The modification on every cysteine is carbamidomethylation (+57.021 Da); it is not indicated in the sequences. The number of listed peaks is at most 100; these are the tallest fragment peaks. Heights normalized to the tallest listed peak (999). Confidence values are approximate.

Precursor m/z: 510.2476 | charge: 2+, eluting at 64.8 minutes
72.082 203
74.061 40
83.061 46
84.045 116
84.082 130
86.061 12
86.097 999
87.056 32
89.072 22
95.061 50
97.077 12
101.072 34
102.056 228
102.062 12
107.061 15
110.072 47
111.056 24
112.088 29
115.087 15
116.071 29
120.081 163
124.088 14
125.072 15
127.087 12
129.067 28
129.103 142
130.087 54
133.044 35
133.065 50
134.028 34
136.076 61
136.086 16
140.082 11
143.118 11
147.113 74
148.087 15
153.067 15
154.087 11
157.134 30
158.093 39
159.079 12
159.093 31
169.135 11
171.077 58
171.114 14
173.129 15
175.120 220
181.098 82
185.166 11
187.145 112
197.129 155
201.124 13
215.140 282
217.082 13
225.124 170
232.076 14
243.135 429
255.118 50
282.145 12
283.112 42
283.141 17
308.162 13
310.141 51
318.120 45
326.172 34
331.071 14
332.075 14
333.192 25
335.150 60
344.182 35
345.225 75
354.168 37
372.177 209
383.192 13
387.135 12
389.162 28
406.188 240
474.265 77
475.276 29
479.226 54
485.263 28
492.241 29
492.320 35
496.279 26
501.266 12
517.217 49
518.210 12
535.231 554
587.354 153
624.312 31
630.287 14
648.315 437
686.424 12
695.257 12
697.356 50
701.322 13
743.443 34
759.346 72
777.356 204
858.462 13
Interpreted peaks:
175.120 y1
335.150 y2
406.188 y3
535.231 y4
648.315 y5
777.356 y6
243.135 b2
372.177 b3
485.263 b4
158.093 y1-NH3
318.120 y2-NH3
389.162 y3-NH3
517.217 y4-H2O
759.346 y6-H2O
225.124 b2-H2O
354.168 b3-H2O
102.056 a1
215.140 a2
344.182 a3
232.076 int AC
74.061 imm(T)
84.045 imm(E-H2O)
86.097 imm(L/I)
112.088 imm(R-NH3)
133.044 imm(C(cam))
Best hit: (+27.99)-TLEIEACR 0.85; anything else 0.15
Modified residues: formylation on the N-terminus
Calculated mass: 1018.4753 Da
Precursor mass error: +5.2 ppm
Cleavages seen: 6 of 7
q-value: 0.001
Measured neutral mass: 1018.481 Da
Order taken from the database: T1-L2

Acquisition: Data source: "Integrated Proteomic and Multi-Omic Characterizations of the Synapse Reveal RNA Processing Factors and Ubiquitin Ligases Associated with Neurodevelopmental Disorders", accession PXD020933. The study's record names Homo sapiens and Mus musculus. Conditions of this sample: material: cortex; genotype: wild type; treatment: immunoprecipitation with anti-CUL3; time: adult; extract: immunoprecipitate. The digest was prepared with trypsin. The mass spectrometer used was Q Exactive, with HCD as the fragmentation method.